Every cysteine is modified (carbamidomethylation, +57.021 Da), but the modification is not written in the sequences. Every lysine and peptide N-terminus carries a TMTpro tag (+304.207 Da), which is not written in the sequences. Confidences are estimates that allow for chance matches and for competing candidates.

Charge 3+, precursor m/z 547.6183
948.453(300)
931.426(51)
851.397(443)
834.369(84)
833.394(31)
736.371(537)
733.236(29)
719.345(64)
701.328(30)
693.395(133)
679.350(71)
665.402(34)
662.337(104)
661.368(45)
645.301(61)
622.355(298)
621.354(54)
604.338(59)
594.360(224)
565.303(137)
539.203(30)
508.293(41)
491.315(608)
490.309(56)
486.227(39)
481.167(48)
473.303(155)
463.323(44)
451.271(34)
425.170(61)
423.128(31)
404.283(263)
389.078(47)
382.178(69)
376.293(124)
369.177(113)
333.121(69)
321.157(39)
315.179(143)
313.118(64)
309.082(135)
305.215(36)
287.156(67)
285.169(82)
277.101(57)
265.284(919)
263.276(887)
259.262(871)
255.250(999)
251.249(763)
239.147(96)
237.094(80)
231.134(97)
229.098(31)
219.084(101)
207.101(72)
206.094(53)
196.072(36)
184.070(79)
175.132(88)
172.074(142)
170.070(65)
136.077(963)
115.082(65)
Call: VSMAPDGNGGLYR
Probability: 99%
Molecular formula: C64[13C]7H114N18[15N]2O22S; Monoisotopic mass: 1639.8313 Da; Backbone bonds with an ion: 10 of 12; Source protein: UDP-N-acetylhexosamine pyrophosphorylase (Uap1, A0A9J7G2E2); Precursor neutral mass: 1639.833 Da
What each peak is: 451.271 y3; 508.293 y4; 565.303 y5; 679.350 y6; 736.371 y7; 851.397 y8; 948.453 y9; 404.283 b1; 491.315 b2; 622.355 b3; 693.395 b4; 321.157 y2-NH3; 662.337 y6-NH3; 719.345 y7-NH3; 833.394 y8-H2O; 834.369 y8-NH3; 931.426 y9-NH3; 473.303 b2-H2O; 604.338 b3-H2O; 376.293 a1; 463.323 a2; 594.360 a3; 665.402 a4; 136.077 immonium Y; 305.215 tag ion

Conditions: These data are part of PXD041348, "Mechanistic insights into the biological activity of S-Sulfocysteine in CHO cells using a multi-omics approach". The sample under study is from Cricetulus griseus. Experimental condition: run type: fraction series; strain: CHO-K1 GS; material: cells; extract: tryptic peptides, high pH reversed-phase fraction; fraction: fraction 2. For digestion, trypsin was used. MS/MS acquired on timsTOF Pro.